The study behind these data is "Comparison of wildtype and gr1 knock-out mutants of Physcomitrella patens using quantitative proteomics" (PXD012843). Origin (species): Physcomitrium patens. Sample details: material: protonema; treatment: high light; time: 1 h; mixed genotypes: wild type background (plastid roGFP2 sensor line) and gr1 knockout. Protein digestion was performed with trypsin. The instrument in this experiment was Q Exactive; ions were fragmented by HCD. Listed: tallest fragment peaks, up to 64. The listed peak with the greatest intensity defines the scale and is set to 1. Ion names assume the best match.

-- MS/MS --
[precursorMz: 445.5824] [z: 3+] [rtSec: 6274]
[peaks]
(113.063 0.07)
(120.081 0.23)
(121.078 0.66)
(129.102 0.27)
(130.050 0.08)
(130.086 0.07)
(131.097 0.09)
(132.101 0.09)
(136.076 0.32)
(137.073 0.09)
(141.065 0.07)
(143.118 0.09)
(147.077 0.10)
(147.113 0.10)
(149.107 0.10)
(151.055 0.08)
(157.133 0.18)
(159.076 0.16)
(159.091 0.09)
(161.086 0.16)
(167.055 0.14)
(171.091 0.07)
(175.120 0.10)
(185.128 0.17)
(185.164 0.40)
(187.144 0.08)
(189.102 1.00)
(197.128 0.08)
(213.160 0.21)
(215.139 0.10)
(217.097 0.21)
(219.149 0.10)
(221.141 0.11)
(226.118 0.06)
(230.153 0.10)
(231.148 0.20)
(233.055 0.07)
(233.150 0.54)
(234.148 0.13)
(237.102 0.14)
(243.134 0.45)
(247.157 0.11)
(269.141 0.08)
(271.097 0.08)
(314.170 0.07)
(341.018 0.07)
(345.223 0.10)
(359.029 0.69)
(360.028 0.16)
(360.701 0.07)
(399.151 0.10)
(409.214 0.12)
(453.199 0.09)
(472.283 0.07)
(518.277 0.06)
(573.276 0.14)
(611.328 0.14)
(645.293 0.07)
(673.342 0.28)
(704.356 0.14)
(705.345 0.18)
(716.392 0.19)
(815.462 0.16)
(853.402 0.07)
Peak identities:
  136.076 imm Y
  175.120 y1
  345.223 y3
  472.283 y8²⁺
  611.328 y10²⁺
  716.392 y6
  815.462 y7
Match: IYDKVEELGIR
Match confidence: highly likely
Chemical formula: C60H99N15O19 | Theoretical neutral mass: 1333.7242 Da | Mass error: +0.9 ppm | Intensity explained: 10% | Stretches of unproven order: Y2-D3, E6-L8, G9-I10